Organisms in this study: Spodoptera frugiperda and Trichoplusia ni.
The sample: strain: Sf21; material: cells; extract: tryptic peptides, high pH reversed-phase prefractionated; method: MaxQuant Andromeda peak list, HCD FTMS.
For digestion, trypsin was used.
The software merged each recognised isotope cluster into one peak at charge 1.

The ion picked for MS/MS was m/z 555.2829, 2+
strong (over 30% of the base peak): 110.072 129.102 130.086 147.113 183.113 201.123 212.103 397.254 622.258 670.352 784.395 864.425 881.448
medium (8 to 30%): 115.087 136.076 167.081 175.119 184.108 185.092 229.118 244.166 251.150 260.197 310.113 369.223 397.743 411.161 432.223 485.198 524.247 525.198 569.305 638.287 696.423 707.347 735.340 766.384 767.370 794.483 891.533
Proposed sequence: LDPNTGDHIK (0.99)
Modified residues: none | Calculated monoisotopic mass: 1108.5513 Da | Error: -0.0 ppm | Share of listed intensity explained: 76% | Bond coverage: 7 of 9 | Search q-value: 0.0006 | Residues whose order the peaks leave open: L1-D2, G6-D7
Peak annotations:
881.448: y8
784.395: y7
129.102: y1-H2O
622.258: internal PNTGDH
670.352: y6
147.113: y1
212.103: internal PN
110.072: imm H
201.123: a2
397.254: y3
130.086: y1-NH3
864.425: y8-NH3
767.370: y7-NH3
229.118: b2
569.305: y5
251.150: internal HI
260.197: y2
432.223: y8-H2O++
184.108: internal PN-CO
766.384: y7-H2O
485.198: internal PNTGD
411.161: internal TGDH
310.113: internal GDH